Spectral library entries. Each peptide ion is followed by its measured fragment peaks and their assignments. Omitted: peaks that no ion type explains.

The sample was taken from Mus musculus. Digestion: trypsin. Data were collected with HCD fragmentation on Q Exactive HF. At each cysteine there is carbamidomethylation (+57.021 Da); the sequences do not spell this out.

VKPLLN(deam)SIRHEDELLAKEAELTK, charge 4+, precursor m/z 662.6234
102.055 -- 4 "imm E", 110.071 -- 14 "imm H", 129.102 -- 100 "y1-H2O", 130.086 -- 6 "y1-NH3",
147.112 -- 8 "y1", 211.143 -- 19 "b2-NH3", 228.171 -- 4 "b2", 230.149 -- 2 "y2-H2O",
248.160 -- 6 "y2", 324.228 -- 2 "int(PLL)", 356.216 -- 20 "int(ELL)", 361.245 -- 3 "y3",
439.251 -- 2 "int(PLLN(deam))", 561.319 -- 3 "y5", 690.361 -- 3 "y6", 766.904 -- 2 "b13^2",
818.456 -- 3 "y7", 889.492 -- 3 "y8", 991.538 -- 2 "y17^2", 1040.523 -- 2 "y18-NH3^2",
1049.042 -- 3 "y18^2", 1105.577 -- 2 "y19^2", 1106.075 -- 4 "y19^2 M+1"
How sure: strong, 85%

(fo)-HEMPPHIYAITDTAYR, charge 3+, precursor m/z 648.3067
102.055 -- 5 "imm E", 110.071 -- 100 "imm H", 136.075 -- 20 "imm Y", 138.066 -- 8 "a1",
158.091 -- 5 "y1-NH3", 166.061 -- 32 "b1", 175.118 -- 23 "y1", 187.143 -- 5 "int(IT-CO)",
215.138 -- 7 "int(IT)", 235.117 -- 4 "int(PH)", 267.107 -- 8 "a2", 295.103 -- 28 "b2",
321.156 -- 6 "y2-NH3", 379.156 -- 24 "b6^2", 398.148 -- 4 "a3", 408.130 -- 4 "b3-H2O",
426.140 -- 17 "b3", 445.254 -- 5 "int(PPHI)", 510.266 -- 22 "y4", 523.195 -- 19 "b4",
592.254 -- 4 "a5", 620.245 -- 5 "b5", 726.332 -- 13 "y6", 757.303 -- 4 "b6",
839.419 -- 9 "y7", 910.459 -- 14 "y8", 1073.524 -- 23 "y9", 1186.605 -- 5 "y10"
How sure: strong, 85%